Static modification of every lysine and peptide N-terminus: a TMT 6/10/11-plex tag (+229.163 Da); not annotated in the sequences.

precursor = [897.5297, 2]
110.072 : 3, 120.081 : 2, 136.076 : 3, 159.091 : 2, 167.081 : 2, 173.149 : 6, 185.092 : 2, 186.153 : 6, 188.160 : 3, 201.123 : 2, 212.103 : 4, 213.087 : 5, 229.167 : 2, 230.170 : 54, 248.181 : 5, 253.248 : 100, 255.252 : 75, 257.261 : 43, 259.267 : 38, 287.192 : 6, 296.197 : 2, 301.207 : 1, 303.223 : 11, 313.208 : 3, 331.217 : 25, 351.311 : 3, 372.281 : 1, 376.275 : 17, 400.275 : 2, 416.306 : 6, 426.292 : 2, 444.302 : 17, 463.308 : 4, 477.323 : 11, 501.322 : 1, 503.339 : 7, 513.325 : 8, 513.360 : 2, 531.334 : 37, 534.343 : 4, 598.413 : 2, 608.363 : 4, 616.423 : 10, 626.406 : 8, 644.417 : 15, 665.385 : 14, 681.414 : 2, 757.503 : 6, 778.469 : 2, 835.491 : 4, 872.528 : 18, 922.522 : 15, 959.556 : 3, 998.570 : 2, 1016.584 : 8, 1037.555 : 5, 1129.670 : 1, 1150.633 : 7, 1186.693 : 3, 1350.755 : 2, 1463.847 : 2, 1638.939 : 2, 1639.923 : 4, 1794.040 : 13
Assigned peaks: {"y1 +K": 376.275, "y2 +T": 477.323, "y3 +M": 608.363, "y4 +G": 665.385, "y5 +I": 778.469, "y6 +G": 835.491, "y7 +S": 922.522, "y8 +D": 1037.555, "y9 +I": 1150.633, "y11 +SI": 1350.755, "b1 +T": 331.217, "b2 +L": 444.302, "b3 +S": 531.334, "b4 +I": 644.417, "b5 +I": 757.503, "b6 +D": 872.528, "b7 +S": 959.556, "b8 +G": 1016.584, "b9 +I": 1129.670, "b10 +G": 1186.693, "b2-H2O": 426.292, "b3-H2O": 513.325, "b4-H2O": 626.406, "b8-H2O": 998.570, "a1": 303.223, "a2": 416.306, "a3": 503.339, "a4": 616.423, "p": 1794.040, "cleaved tag": 230.170}
Best candidate: TLSIIDSGIGMTK (confident, 99%)
Elemental formula: C73[13C]8H142N16[15N]2O24S; Mass error: +4.1 ppm; Matched intensity: 50%; Bond coverage: 12 of 12; Protein's organism: Pisum sativum; Precursor neutral mass: 1793.045 Da; Order taken from the database: none

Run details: Material from Lathyrus oleraceus subsp. oleraceus was analysed. Sample conditions: material: seed protein isolate. The proteins had been digested by trypsin. Recorded on Q Exactive.